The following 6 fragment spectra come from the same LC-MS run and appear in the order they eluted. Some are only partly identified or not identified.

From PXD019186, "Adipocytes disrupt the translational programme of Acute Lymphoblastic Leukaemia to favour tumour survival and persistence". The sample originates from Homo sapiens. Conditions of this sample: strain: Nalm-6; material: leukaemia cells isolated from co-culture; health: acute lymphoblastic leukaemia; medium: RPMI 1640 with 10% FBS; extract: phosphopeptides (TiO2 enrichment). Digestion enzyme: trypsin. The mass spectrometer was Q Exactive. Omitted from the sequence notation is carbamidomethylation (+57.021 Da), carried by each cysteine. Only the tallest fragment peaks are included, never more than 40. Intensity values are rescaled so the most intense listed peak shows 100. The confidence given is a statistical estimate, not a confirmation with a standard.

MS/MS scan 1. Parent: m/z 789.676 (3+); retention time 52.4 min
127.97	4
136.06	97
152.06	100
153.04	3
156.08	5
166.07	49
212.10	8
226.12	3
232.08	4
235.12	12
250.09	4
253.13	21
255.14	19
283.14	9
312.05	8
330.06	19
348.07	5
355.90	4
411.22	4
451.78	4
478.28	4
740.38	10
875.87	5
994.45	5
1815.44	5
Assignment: GPGAPAS[Phospho]PSASHPQGLDTT[Phospho]PKPH (prob. 25%); or GPGAPAS[Phospho]PSASHPQGLDT[Phospho]TPKPH (prob. 5%); or GPGAPASPSAS[Phospho]HPQGLDTT[Phospho]PKPH (prob. 5%); or GPGAPAS[Phospho]PSAS[Phospho]HPQGLDTTPKPH (prob. 5%)
Peak assignments, taking the likeliest candidate: 156.08 = y(1); 212.10 = b(3); 235.12 = y(2)-H2O; 253.13 = y(2); 255.14 = a(4); 283.14 = b(4); 478.28 = y(4)

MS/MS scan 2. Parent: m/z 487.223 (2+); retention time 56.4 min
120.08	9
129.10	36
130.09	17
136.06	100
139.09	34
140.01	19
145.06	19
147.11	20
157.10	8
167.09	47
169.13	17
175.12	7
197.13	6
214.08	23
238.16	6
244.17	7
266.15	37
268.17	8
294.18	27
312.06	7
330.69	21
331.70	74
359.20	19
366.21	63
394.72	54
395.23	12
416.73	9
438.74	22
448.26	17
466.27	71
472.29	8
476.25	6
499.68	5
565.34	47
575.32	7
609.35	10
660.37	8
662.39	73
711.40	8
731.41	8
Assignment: SGS[Phospho]PVATFK (prob. 99%)
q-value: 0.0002
Peak assignments: 120.08 = immonium F; 129.10 = y(1)-H2O; 130.09 = y(1)-NH3; 145.06 = b(2); 147.11 = y(1); 169.13 = internal PV-CO; 197.13 = internal PV; 214.08 = b(3)-H3PO4; 268.17 = internal PVA; 294.18 = y(2); 312.06 = b(3); 331.70 = y(6)^2; 366.21 = y(7)-H3PO4^2; 394.72 = y(8)-H3PO4^2; 395.23 = y(3); 448.26 = y(4)-H2O; 466.27 = y(4); 565.34 = y(5); 662.39 = y(6); 731.41 = y(7)-H3PO4

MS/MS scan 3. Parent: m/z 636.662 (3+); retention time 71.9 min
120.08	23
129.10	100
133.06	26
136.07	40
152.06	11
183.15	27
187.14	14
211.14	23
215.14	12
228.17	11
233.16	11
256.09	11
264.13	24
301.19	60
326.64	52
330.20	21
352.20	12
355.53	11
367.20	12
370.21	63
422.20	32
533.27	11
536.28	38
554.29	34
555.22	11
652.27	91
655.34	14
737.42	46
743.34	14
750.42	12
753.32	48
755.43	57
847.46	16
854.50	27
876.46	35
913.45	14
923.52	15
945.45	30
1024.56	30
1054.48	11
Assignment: VKLESPTVSTLTPSS[Phospho]PGK (prob. 85%)
Peak assignments: 129.10 = y(1)-H2O; 187.14 = internal TL-CO; 211.14 = b(2)-NH3; 215.14 = internal TL; 228.17 = b(2); 301.19 = y(3); 326.64 = y(6)^2; 370.21 = y(4)-H3PO4; 554.29 = y(6)-H3PO4; 555.22 = y(5); 652.27 = y(6); 655.34 = y(7)-H3PO4; 737.42 = b(7)-H2O; 753.32 = y(7); 755.43 = b(7); 854.50 = b(8); 923.52 = b(9)-H2O; 1024.56 = b(10)-H2O; 1054.48 = y(10)

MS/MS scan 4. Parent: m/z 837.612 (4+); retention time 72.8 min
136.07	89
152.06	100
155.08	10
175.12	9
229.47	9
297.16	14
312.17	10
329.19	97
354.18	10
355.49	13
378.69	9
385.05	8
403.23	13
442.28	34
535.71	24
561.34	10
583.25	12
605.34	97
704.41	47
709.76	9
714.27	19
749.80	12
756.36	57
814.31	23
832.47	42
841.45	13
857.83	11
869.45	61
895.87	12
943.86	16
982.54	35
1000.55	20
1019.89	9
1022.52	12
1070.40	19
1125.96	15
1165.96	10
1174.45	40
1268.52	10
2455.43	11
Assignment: RRTCET[Phospho]GEPMEAESGDTSSEGPAQVYLPGR (prob. 50%); or RRT[Phospho]CETGEPMEAESGDTSSEGPAQVYLPGR (prob. 40%)
Peak assignments, taking the likeliest candidate: 155.08 = internal GP; 175.12 = y(1); 297.16 = internal PAQ; 312.17 = y(3)-NH3; 329.19 = y(3); 354.18 = internal GPAQ; 442.28 = y(4); 535.71 = b(8)^2; 605.34 = y(5); 704.41 = y(6); 714.27 = b(11)^2; 749.80 = b(12)^2; 814.31 = b(13)^2; 832.47 = y(7); 857.83 = b(14)^2; 943.86 = b(16)^2; 1000.55 = y(9); 1070.40 = b(8); 1174.45 = b(21)^2

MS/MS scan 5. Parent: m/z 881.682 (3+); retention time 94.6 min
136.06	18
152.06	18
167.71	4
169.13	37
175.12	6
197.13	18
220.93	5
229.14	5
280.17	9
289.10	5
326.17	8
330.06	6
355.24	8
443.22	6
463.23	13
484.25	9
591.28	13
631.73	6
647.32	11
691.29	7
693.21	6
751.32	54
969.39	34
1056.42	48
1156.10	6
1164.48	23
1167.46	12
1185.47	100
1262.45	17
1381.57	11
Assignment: S[Phospho]PLGFYCDQNPVESSMCQSNSR (prob. 99%)
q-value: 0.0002
Peak assignments: 169.13 = internal PV-CO; 175.12 = y(1); 197.13 = internal PV; 280.17 = b(3)-H3PO4; 289.10 = internal CQ; 326.17 = internal PVE; 463.23 = y(4); 484.25 = b(5)-H3PO4; 591.28 = y(5); 647.32 = b(6)-H3PO4; 691.29 = y(12)^2; 751.32 = y(6); 969.39 = y(8); 1056.42 = y(9); 1164.48 = b(10)-H3PO4; 1167.46 = y(10)-H2O; 1185.47 = y(10); 1262.45 = b(10); 1381.57 = y(12)

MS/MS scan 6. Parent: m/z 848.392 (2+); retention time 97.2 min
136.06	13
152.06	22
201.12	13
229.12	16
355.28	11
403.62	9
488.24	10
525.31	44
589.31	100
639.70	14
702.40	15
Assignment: DLIS[Phospho]NNEQLPM[Oxidation]LGR (prob. 60%)
Peak assignments: 201.12 = a(2); 229.12 = b(2); 525.31 = y(5)-CH4SO; 589.31 = y(5); 702.40 = y(6)